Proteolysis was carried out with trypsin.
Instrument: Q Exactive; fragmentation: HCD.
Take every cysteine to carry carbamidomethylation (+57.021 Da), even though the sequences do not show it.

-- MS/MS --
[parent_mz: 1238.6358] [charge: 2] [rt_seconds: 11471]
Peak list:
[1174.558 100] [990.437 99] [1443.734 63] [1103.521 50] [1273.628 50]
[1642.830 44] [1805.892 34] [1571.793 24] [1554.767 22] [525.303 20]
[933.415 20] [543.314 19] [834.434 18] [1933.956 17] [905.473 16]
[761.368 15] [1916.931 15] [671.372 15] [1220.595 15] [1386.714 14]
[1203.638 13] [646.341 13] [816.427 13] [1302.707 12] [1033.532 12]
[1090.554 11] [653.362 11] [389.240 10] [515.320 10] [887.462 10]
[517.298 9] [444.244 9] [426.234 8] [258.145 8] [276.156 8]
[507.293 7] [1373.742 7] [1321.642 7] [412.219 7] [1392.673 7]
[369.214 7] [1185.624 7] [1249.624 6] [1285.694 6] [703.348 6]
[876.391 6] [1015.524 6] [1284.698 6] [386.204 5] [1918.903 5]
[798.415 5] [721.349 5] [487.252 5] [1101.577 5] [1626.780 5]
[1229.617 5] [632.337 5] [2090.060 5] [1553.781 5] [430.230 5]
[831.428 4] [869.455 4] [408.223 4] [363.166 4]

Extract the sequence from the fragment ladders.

The precursor, m/z 1238.6358 with charge state 2+, has neutral mass 2475.257 Da.

y series read C-terminus first; origin at water plus a proton (19.018):
y2 276.156: +257.138 = possibly E + K, or R + T
y3 389.240: +113.084 = L/I
y4 517.298: +128.058 = Q
y5 646.341: +129.043 = E
y6 761.368: +115.027 = D
y7 876.391: +115.023 = D
y8 933.415: +57.024 = G
y9 990.437: +57.022 = G
y10 1103.521: +113.084 = L/I
y11 1174.558: +71.037 = A
y12 1273.628: +99.070 = V
y13 1386.714: +113.086 = L/I
y14 1443.734: +57.020 = G
y15 1571.793: +128.059 = Q
y16 1642.830: +71.037 = A
y17 1805.892: +163.062 = Y
y18 1933.956: +128.064 = Q
Delta (MH+ - last y): 542.31 = an unassigned stretch

b series (read from the N-terminus; start 1.007, a proton):
b(n) 444.244: +443.237 = an unassigned stretch
b(n) 543.314: +99.070 = V
b(n) 671.372: +128.058 = Q
b(n) 834.434: +163.062 = Y
b(n) 905.473: +71.039 = A
b(n) 1033.532: +128.059 = Q
b(n) 1090.554: +57.022 = G
b(n) 1203.638: +113.084 = L/I
b(n) 1302.707: +99.069 = V
b(n) 1373.742: +71.035 = A

Putting the steps together: <gap 443.237>VQYAQGLVALGGDDEQL<gap 257.138>. This is not a full sequence. L is written for L/I.

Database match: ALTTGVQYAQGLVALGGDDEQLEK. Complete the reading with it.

443.237 = ALTTG (calculated 443.238)
257.138 = EK (calculated 257.138)
Whole peptide: calculated 2475.249 Da, measured 2475.257.

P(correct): 0.99
Explained peaks:
258.145 → y2-18
276.156 → y2
363.166 → int. QYA
369.214 → b4-18
386.204 → int. TGVQ
389.240 → y3
426.234 → b5-18
444.244 → b5
515.320 → a6
517.298 → y4
525.303 → b6-18
543.314 → b6
646.341 → y5
653.362 → b7-18
671.372 → b7
761.368 → y6
816.427 → b8-18
834.434 → b8
876.391 → y7
887.462 → b9-18
905.473 → b9
933.415 → y8
990.437 → y9
1015.524 → b10-18
1033.532 → b10
1090.554 → b11
1103.521 → y10
1174.558 → y11
1185.624 → b12-18
1203.638 → b12
1229.617 → parent-18^2
1273.628 → y12
1284.698 → b13-18
1285.694 → b13-18 iso1
1302.707 → b13
1373.742 → b14
1386.714 → y13
1443.734 → y14
1553.781 → y15-18
1554.767 → y15-17
1571.793 → y15
1642.830 → y16
1805.892 → y17
1916.931 → y18-17
1933.956 → y18